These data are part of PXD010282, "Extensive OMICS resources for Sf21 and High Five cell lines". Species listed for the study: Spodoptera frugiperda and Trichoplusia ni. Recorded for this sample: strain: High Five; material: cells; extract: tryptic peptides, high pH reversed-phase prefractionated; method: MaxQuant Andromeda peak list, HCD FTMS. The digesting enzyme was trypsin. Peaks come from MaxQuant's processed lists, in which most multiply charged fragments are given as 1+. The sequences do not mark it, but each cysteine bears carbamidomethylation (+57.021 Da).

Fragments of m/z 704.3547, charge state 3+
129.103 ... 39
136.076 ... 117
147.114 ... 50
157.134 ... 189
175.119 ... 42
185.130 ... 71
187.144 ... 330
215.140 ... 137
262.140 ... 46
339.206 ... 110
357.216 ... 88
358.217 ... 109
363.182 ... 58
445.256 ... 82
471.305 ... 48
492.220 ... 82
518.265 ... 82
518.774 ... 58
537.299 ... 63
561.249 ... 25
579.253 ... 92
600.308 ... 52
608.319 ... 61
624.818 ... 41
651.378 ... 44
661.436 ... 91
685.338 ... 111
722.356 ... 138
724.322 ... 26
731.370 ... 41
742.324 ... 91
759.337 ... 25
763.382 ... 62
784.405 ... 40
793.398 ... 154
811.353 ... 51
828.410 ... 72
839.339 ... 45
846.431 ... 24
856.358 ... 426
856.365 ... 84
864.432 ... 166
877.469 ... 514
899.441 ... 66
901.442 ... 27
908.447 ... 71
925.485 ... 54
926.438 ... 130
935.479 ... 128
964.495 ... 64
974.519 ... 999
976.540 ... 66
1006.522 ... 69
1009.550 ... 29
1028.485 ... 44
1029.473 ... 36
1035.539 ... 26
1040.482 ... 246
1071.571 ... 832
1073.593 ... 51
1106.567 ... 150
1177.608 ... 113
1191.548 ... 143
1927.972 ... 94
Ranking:
1. ALPGHAESYNPPPEYLLDK: confident, 99%
Mods: none
Mass error: +2.4 ppm
Bonds covered: 10 of 18
Precursor neutral mass: 2110.042 Da
Order taken from the database: A1-L2, P3-G4, H5-S8, P13-E14, Y15-L17
Fragment assignments:
129.103 ... 39 = y1-H2O
136.076 ... 117 = imm Y
147.114 ... 50 = y1
157.134 ... 189 = a2
175.119 ... 42 = none
185.130 ... 71 = b2
187.144 ... 330 = none
215.140 ... 137 = none
262.140 ... 46 = y2
339.206 ... 110 = b4
357.216 ... 88 = y3-H2O
358.217 ... 109 = none
363.182 ... 58 = int. PGHA
445.256 ... 82 = none
471.305 ... 48 = none
492.220 ... 82 = int. PGHAE
518.265 ... 82 = none
518.774 ... 58 = none
537.299 ... 63 = none
561.249 ... 25 = none
579.253 ... 92 = int. PGHAES
600.308 ... 52 = int. PPEYL
608.319 ... 61 = none
624.818 ... 41 = none
651.378 ... 44 = y5
661.436 ... 91 = none
685.338 ... 111 = none
722.356 ... 138 = none
724.322 ... 26 = none
731.370 ... 41 = none
742.324 ... 91 = none
759.337 ... 25 = none
763.382 ... 62 = b8
784.405 ... 40 = none
793.398 ... 154 = none
811.353 ... 51 = none
828.410 ... 72 = none
839.339 ... 45 = none
846.431 ... 24 = none
856.358 ... 426 = none
856.365 ... 84 = none
864.432 ... 166 = none
877.469 ... 514 = y7
899.441 ... 66 = none
901.442 ... 27 = none
908.447 ... 71 = none
925.485 ... 54 = none
926.438 ... 130 = b9
935.479 ... 128 = none
964.495 ... 64 = none
974.519 ... 999 = y8
976.540 ... 66 = none
1006.522 ... 69 = none
1009.550 ... 29 = none
1028.485 ... 44 = none
1029.473 ... 36 = none
1035.539 ... 26 = none
1040.482 ... 246 = b10
1071.571 ... 832 = y9
1073.593 ... 51 = none
1106.567 ... 150 = none
1177.608 ... 113 = none
1191.548 ... 143 = none
1927.972 ... 94 = none